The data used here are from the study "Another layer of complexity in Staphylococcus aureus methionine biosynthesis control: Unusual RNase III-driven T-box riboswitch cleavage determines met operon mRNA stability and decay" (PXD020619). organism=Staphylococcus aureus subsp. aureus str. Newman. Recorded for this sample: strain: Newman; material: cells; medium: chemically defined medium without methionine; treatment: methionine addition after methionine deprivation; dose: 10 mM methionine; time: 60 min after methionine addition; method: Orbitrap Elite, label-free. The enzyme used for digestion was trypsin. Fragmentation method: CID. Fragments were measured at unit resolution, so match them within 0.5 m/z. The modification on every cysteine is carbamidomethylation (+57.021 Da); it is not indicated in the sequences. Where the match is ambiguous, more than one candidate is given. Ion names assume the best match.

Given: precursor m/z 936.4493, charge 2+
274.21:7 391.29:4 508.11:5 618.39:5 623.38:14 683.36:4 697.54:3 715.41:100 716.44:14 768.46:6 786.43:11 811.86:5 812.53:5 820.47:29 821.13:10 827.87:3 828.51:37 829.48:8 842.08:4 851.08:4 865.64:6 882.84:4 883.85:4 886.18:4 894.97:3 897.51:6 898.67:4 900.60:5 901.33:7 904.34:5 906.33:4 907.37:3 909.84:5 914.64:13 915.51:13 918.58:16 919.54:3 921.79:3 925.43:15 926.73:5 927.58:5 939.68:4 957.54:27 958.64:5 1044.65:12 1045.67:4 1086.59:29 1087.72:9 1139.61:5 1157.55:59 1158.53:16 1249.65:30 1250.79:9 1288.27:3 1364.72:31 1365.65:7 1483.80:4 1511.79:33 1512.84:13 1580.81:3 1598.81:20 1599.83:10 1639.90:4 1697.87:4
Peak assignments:
274.21 y2
618.39 y5
623.38 b5
697.54 y6-H2O
715.41 y6
716.44 y6 isotope
768.46 b6-H2O
786.43 b6
820.47 y13++
828.51 y7
829.48 y7 isotope
886.18 y14++
897.51 b7-H2O
898.67 b7-H2O isotope
915.51 b7
927.58 precursor-H2O++
939.68 y8-H2O
957.54 y8
958.64 y8 isotope
1044.65 b8
1045.67 b8 isotope
1086.59 y9
1087.72 y9 isotope
1139.61 b9-H2O
1157.55 b9
1158.53 b9 isotope
1249.65 y10
1250.79 y10 isotope
1364.72 y11
1365.65 y11 isotope
1483.80 b12
1511.79 y12
1512.84 y12 isotope
1580.81 b13-H2O
1598.81 b13
1599.83 b13 isotope
1639.90 y13
1697.87 b14
Match: TMKFDYEELPTQDVR
Reliability: near certain
Mods: none
Elemental formula: C82H126N20O28S
Precursor error: +3.7 ppm
Explained intensity: 80%
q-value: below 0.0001
Source protein: UPF0297 protein NWMN_1518 (NWMN_1518, A6QHF8)
Organism: Staphylococcus aureus
Order taken from the database: T11-Q12